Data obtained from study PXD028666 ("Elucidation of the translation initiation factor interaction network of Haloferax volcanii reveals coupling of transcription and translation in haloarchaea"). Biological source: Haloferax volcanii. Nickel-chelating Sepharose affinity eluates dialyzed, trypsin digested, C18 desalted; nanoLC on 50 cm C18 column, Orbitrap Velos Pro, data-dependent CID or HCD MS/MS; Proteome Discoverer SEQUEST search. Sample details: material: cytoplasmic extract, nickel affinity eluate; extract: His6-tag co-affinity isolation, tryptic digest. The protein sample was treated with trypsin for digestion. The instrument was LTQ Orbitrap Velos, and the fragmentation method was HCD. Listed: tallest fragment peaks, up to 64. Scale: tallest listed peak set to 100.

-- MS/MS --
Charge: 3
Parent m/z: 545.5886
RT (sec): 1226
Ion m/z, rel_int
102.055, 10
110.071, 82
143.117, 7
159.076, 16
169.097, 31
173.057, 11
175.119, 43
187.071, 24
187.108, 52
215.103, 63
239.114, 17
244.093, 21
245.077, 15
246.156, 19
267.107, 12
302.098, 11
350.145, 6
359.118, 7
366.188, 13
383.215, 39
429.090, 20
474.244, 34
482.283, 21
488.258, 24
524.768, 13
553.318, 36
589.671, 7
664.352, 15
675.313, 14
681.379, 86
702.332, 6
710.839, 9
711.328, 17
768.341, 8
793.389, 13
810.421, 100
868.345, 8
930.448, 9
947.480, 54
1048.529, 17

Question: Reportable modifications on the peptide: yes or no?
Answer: The answer is no.

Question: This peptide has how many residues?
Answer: A total of 15 residues.

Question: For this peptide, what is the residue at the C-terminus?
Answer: Arginine, written R.

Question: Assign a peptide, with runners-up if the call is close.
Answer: VDAGDETHEQAVHAR [99%]

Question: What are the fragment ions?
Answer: 175.12: y1 +R, 246.16: y2 +A, 383.22: y3 +H, 482.28: y4 +V, 553.32: y5 +A, 681.38: y6 +Q, 810.42: y7 +E, 947.48: y8 +H, 474.24: y8^2+, 1048.53: y9 +T, 524.77: y9^2+, 675.31: y12^2+ +GDE, 768.34: y14^2+ +DA, 215.10: b2 +VD, 366.19: y3-NH3, 664.35: y6-NH3, 793.39: y7-NH3, 930.45: y8-NH3, 187.11: a2, 159.08: internal-DA-CO, 173.06: internal-GD, 187.07: internal-DA, 239.11: internal-TH, 244.09: internal-DAG, 245.08: internal-DE, 267.11: internal-HE, 302.10: internal-GDE, 359.12: internal-DAGD, 102.06: immonium E, 110.07: immonium H

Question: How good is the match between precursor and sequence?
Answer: The m/z should be 545.5888 in theory, so the error is -0.3 ppm.

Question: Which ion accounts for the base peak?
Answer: Assignment for m/z 810.421: y7, i.e. the last 7 residues (EQAVHAR), charge 1+.

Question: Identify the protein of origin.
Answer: DUF371 domain-containing protein (FQA18_15195, A0A6C0UPR4), residues 69 to 83; it is shared, with other genes numbering 1.